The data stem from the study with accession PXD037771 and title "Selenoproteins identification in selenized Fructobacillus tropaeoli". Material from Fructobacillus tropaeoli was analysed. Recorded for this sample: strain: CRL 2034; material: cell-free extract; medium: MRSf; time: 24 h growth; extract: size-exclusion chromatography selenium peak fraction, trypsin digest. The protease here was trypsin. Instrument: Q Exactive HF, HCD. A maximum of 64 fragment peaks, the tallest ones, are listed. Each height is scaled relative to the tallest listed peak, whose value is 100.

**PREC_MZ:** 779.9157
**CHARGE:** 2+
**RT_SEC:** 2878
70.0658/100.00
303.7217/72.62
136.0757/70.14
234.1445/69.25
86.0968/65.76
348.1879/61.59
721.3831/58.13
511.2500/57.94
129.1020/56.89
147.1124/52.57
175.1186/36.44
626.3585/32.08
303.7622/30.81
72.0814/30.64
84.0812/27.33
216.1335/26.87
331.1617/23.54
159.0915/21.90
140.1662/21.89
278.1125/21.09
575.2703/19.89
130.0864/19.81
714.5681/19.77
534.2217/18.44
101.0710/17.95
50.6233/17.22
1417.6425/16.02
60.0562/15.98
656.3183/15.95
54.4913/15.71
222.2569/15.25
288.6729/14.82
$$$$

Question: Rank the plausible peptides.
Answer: RQEVLPDPIYNSK - 99%

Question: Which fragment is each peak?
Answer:
- imm(P), 70.0658
- imm(V), 72.0814
- imm(K-NH3), 84.0812
- imm(L/I), 86.0968
- imm(Q), 101.0710
- y1-H2O, 129.1020
- y1-NH3, 130.0864
- imm(Y), 136.0757
- y1, 147.1124
- y2-H2O, 216.1335
- y2, 234.1445
- int YN, 278.1125
- y3-NH3, 331.1617
- y3, 348.1879
- y4, 511.2500
- b5, 626.3585
- y6, 721.3831

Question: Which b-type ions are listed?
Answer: b5.

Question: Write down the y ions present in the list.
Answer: y1, y2, y3, y4 and y6.